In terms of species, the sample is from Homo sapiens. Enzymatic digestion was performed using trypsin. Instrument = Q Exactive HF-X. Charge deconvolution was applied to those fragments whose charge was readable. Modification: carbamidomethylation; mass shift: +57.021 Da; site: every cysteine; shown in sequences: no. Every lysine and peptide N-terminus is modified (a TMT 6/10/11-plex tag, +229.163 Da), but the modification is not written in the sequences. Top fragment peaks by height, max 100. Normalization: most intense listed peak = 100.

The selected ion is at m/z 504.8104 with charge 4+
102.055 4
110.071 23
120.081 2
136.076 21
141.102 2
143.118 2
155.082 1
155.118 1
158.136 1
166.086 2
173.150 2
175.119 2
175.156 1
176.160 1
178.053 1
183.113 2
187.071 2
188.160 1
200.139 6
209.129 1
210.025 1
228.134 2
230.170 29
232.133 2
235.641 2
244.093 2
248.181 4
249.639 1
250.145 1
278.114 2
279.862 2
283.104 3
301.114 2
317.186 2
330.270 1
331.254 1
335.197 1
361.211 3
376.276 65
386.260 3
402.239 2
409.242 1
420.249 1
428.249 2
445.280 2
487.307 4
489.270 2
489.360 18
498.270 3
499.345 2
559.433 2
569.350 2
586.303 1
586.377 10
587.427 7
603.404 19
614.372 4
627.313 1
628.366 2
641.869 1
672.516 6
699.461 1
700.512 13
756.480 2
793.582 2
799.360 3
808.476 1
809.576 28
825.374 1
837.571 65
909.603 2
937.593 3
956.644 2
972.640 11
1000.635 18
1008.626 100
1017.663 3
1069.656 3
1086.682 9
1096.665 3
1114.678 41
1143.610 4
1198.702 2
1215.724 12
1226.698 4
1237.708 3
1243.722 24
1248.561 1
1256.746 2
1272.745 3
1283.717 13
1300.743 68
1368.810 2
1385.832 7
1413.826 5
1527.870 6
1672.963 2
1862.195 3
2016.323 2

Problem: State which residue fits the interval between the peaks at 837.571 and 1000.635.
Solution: The two peaks differ by 163.064; this matches tyrosine (Y), residue mass 163.063.

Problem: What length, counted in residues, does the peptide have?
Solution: The peptide is 11 residues long.

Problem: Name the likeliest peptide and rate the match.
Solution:
  KLHYNEGLNIK	99%

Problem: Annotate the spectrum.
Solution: y1 at 376.276 | y2 at 489.360 | y3 at 603.404 | b1 at 587.427 | b2 at 700.512 | b3 at 837.571 | b3³⁺ at 279.862 | b4 at 1000.635 | b5 at 1114.678 | b6 at 1243.722 | b7 at 1300.743 | b8 at 1413.826 | b9 at 1527.870 | y3-NH3 at 586.377 | y4-NH3 at 699.461 | y5-NH3 at 756.480 | b5-H2O at 1096.665 | b6-NH3 at 1226.698 | b7-NH3 at 1283.717 | b7-H2O²⁺ at 641.869 | a1 at 559.433 | a2 at 672.516 | a3 at 809.576 | a4 at 972.640 | a5 at 1086.682 | a6 at 1215.724 | a7 at 1272.745 | a8 at 1385.832 | int EG at 187.071 | int LN-CO at 200.139 | int LN at 228.134 | int NE at 244.093 | int YN at 278.114 | int NEG-H2O at 283.104 | int NEG at 301.114 | imm E at 102.055 | imm H at 110.071 | imm Y at 136.076 | tag ion at 230.170

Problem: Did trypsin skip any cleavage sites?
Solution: Cleavage was missed after K1, for a total of 1.

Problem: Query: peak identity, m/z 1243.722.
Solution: m/z 1243.722: b6, the first 6 residues (KLHYNE), charge 1+.

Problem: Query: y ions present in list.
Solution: y1, y2 and y3.